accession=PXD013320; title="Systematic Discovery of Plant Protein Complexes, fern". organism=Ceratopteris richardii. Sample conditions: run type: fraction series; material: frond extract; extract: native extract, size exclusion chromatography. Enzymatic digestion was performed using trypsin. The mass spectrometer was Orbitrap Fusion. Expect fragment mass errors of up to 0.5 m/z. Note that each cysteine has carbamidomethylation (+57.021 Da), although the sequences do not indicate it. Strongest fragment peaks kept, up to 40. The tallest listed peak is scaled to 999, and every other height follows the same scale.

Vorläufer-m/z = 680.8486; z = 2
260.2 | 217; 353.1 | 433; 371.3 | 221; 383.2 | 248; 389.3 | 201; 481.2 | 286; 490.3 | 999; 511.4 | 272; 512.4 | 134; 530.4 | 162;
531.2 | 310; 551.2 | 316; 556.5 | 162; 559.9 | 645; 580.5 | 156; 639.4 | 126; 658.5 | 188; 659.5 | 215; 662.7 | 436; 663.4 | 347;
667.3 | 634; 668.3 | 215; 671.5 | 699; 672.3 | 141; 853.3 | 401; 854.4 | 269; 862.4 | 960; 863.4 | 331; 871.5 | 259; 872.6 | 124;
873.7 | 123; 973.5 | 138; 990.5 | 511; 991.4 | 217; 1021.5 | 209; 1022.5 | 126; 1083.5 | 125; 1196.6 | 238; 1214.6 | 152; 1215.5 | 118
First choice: ELQQWWTEIK (high)
Modified residues: none
Theoretical neutral mass: 1359.6823 Da
Intensity explained: 66%
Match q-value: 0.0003
Protein: Lipoxygenase (KP509_04G085300, A0A8T2V210)
Protein positions: 765-774
Observed mass: 1359.683 Da
Residues the ladder does not order: E1-L2
Ions assigned:
260.2  y2
353.1  b3-H2O
371.3  b3 or y3-H2O
389.3  y3
481.2  b4-H2O
490.3  y4
559.9  y8++
667.3  b5-H2O
671.5  precursor-H2O++
853.3  b6-H2O
862.4  y6
863.4  y6 isotope
871.5  b6
872.6  b6 isotope
973.5  y7-NH3
990.5  y7
991.4  y7 isotope
1083.5  b8-H2O
1196.6  b9-H2O
1214.6  b9
1215.5  b9 isotope